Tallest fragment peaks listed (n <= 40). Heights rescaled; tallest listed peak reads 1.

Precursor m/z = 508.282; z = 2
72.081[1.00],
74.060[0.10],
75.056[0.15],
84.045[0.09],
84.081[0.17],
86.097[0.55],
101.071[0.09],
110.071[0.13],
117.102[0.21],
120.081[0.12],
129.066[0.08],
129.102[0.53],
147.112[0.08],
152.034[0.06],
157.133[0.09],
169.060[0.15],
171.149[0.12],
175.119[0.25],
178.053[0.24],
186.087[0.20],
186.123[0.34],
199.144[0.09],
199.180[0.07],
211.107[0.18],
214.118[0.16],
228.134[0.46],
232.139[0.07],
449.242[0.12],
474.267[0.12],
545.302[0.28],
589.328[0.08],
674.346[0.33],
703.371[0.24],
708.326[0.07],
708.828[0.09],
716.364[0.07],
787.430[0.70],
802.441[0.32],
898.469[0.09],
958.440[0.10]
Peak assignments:
72.081,imm(V)
787.430,y7
86.097,imm(L/I)
228.134,b2
674.346,y6
545.302,y5
175.119,y1
211.107,b2-17
474.267,y4
449.242,y8-18^2+
898.469,y8-17
101.071,imm(Q)
84.045,imm(E-18)
129.066,internal-AG
Leading candidate: VQIEAGIER isolated at M+1
Estimated probability: 90%
Not ruled out: none close
Modifications: none | Chemical formula: C43H75N13O15 | Share of listed intensity explained: 52% | Bonds covered: 5 of 8 | Neutral mass: 1014.549 Da (M+1 peak)

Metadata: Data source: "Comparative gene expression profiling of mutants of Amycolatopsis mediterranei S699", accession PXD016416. The sample was sourced from Amycolatopsis mediterranei S699. The proteins underwent trypsin digestion. Acquisition was done on Q Exactive.